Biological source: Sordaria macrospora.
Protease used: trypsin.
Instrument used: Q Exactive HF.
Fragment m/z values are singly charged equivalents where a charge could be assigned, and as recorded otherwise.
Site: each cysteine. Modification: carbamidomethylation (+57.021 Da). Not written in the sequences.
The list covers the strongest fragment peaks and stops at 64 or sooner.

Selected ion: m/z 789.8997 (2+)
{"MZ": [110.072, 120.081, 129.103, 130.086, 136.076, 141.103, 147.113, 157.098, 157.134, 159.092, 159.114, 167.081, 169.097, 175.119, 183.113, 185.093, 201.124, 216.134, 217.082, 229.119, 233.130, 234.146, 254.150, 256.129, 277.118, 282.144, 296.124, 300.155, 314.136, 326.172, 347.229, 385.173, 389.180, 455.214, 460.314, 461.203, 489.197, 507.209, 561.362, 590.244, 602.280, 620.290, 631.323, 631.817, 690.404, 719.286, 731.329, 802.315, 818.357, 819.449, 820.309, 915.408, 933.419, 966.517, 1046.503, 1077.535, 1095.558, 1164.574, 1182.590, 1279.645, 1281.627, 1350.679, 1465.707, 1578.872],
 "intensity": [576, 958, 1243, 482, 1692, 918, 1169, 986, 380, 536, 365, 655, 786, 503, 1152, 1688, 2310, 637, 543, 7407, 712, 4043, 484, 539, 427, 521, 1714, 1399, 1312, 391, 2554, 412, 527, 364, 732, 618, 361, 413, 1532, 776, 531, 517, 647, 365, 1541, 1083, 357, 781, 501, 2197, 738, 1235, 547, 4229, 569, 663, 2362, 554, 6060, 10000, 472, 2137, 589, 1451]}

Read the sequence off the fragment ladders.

A precursor at m/z 789.8997 with charge 2+ means a neutral mass of 1577.785 Da.

y ions in order from the C-terminus, measured from water plus a proton (19.018):
y1 147.113: +128.095 = K
y2 234.146: +87.033 = S
y3 347.229: +113.083 = L/I
y4 460.314: +113.085 = L/I
y5 561.362: +101.048 = T
y6 690.404: +129.042 = E
y7 819.449: +129.045 = E
y8 966.517: +147.068 = F
y9 1095.558: +129.041 = E
y10 1182.590: +87.032 = S
y11 1279.645: +97.055 = P
y12 1350.679: +71.034 = A
y13 1465.707: +115.028 = D
From the last y ion to the whole peptide (MH+): 113.09 = L/I

b ions, from the N-terminus, starting at a proton (1.007):
b2 229.119: +228.112 = tentatively D + L/I, or E + V, or M + P, order unknown
b3 300.155: +71.036 = A

LDAPSEFEETIISK, calculated mass 1577.782 Da, is the peptide that was matched. Telling L from I takes more than these masses.

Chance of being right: 0.99
Assigned peaks:
120.081 → imm(F)
129.103 → y1-H2O
130.086 → y1-NH3
141.103 → AP-CO internal
147.113 → y1
157.098 → PS-CO internal
167.081 → PS-H2O internal
169.097 → AP internal
185.093 → PS internal
201.124 → a2
216.134 → y2-H2O
217.082 → SE internal
229.119 → b2
234.146 → y2
256.129 → APS internal
277.118 → EF internal
282.144 → b3-H2O
296.124 → PSE-H2O internal
300.155 → b3
314.136 → PSE internal
347.229 → y3
385.173 → APSE internal
460.314 → y4
461.203 → PSEF internal
507.209 → FEET internal
561.362 → y5
590.244 → PSEFE internal
631.323 → y11-H2O^2
631.817 → y11-NH3^2
690.404 → y6
719.286 → PSEFEE internal
819.449 → y7
966.517 → y8
1095.558 → y9
1164.574 → y10-H2O
1182.590 → y10
1279.645 → y11
1350.679 → y12
1465.707 → y13